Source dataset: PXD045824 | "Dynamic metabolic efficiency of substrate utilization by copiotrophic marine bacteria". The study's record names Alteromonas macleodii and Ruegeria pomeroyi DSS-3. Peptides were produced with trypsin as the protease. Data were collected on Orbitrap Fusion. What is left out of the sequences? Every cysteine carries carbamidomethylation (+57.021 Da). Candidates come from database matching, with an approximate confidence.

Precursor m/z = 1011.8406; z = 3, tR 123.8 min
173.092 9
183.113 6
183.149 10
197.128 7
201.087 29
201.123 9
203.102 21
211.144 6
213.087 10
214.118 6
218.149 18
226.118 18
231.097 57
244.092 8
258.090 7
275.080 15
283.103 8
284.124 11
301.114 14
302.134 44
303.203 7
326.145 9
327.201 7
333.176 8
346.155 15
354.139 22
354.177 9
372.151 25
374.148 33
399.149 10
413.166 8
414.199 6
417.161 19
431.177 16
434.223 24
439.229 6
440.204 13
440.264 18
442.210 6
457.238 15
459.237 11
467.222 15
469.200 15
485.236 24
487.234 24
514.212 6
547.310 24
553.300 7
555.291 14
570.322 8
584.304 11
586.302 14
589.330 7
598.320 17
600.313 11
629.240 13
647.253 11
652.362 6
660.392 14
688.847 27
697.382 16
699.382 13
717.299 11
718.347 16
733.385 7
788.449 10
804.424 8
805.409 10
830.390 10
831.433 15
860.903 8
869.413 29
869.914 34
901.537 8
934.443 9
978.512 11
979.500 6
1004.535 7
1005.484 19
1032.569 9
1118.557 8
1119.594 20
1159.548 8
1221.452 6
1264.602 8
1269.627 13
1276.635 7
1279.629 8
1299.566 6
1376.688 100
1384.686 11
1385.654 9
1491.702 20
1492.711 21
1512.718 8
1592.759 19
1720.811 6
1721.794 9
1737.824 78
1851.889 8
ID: AGAGDIIVICGGVIPQQDYQFLYDHGVK
Confidence: very likely, 90%
Formula: C137H209N35O41S; Cleavages seen: 13 of 27; Protein: Methylmalonyl-CoA mutase (SPO1105, Q5LUE9)
Explained peaks: y3 +GVK at 303.203 | y4 +H at 440.264 | y5 +D at 555.291 | y6 +Y at 718.347 | y7 +L at 831.433 | y8 +F at 978.512 | y10 +YQ at 1269.627 | y12 +QD at 1512.718 | y14 +PQ at 1737.824 | y14(2+) at 869.413 | b5 at 372.151 | b6 +I at 485.236 | b7 +I at 598.320 | b8 +V at 697.382 | y14-17 at 1720.811 | y14-17(2+) at 860.903 | b5-18 at 354.139 | b6-18 at 467.222 | b26-18(2+) at 1385.654 | a6 at 457.238 | a7 at 570.322 | int GGV at 214.118 | int AGD at 244.092 | int CGG at 275.080 | int GAGD at 301.114 | int GGVI at 327.201 | int PQQ at 354.177 | int CGGV at 374.148 | y14(2+) isotope at 869.914
Probable co-eluting peptide: TEAETDPCSMLQILTDAK (2+, m/z 1011.97): y2 at 218.149 | b2 at 231.097 | b3 at 302.134 | y3 at 333.176 | b4 at 431.177 | y4 at 434.223 | y5 at 547.310 | b6 at 647.253 | y6 at 660.392 | y7 at 788.449 | y8 at 901.537 | y12 at 1376.688 | y14 at 1592.759